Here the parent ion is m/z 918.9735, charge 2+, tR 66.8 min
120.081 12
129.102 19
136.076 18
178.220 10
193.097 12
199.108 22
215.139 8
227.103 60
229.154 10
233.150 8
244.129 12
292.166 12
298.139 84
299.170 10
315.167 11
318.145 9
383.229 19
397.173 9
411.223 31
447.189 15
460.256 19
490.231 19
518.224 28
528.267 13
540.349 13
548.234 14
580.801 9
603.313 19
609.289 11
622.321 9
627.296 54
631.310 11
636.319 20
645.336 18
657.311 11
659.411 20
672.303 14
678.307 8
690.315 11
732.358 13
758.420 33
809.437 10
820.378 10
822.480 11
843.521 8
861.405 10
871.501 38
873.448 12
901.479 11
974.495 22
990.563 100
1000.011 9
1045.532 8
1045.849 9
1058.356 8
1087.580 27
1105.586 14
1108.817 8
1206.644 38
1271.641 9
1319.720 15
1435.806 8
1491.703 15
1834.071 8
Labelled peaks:
y9	990.563
internal-PEA	298.139
internal-PEAITD	627.296
y11	1206.644
internal-PEAI	411.223
b5	518.224
y10-H2O	1087.580
y6	659.411
a6	603.313
internal-PAYK	460.256
a5	490.231
internal-PAYKGQ	645.336
immonium Y	136.076
b4	447.189
b14	1491.703
y12	1319.720
y10	1105.586
b7	732.358
a2	193.097
y7	822.480
b6	631.310
internal-GQI	299.170
b3	318.145
y2	233.150
y2-H2O	215.139
Putative peptide: GYPEAITDPAYKGQILT (confidence 0.99)
Modifications: none; Formula: C84H129N19O27; Error: +1.0 ppm; Bonds covered: 10 of 16; Protein's organism: Homo sapiens; Measured neutral mass: 1835.932 Da

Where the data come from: Derived from Homo sapiens. Recorded for this sample: extract: HLA-I bound peptides (immunoprecipitation). Data were acquired on peptides that had not been treated with a protease. Data were collected with HCD fragmentation on Orbitrap Fusion Lumos.